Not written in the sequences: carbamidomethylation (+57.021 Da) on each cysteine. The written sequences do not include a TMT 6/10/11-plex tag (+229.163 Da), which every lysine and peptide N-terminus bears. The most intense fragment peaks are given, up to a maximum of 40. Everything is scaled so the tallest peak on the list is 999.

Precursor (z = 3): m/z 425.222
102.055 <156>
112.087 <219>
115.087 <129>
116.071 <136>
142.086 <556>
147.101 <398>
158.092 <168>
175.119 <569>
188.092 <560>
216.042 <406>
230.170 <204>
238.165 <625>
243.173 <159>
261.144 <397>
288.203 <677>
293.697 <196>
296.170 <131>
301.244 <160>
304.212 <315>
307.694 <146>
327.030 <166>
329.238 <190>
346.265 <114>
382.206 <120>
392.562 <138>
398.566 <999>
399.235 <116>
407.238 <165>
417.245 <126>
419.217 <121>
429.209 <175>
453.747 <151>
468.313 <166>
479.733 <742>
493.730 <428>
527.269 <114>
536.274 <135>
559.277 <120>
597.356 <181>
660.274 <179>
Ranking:
  VREY(ph)ELR (99%)
Modified residues: phosphorylation on Y4; Elemental formula: C50[13C]4H90N14[15N]O18P; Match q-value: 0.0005; From protein: Large ribosomal subunit protein uL5 (RPL11, P62913); Order not shown by the fragments: none
Peaks accounted for:
  102.06 immonium E
  112.09 immonium R-NH3
  158.09 y1-NH3
  175.12 y1
  216.04 immonium Y(ph)
  230.17 whole tag
  243.17 b2 2+
  288.20 y2
  301.24 a1
  307.69 b3 2+
  329.24 b1
  392.56 prec-H3PO4 3+
  399.24 y3-H2O
  417.25 y3
  419.22 prec-H2O 3+
  429.21 b4 2+
  468.31 b2-NH3
  493.73 b5 2+
  597.36 b3-NH3
  660.27 y4

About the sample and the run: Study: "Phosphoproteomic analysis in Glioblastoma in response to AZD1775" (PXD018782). Origin (species): Homo sapiens. Sample conditions: strain: patient-derived xenograft line GBM84; material: glioblastoma xenograft tumour tissue; health: glioblastoma; method: TMT10plex labelling. The digesting enzyme was trypsin. Dissociation method: HCD.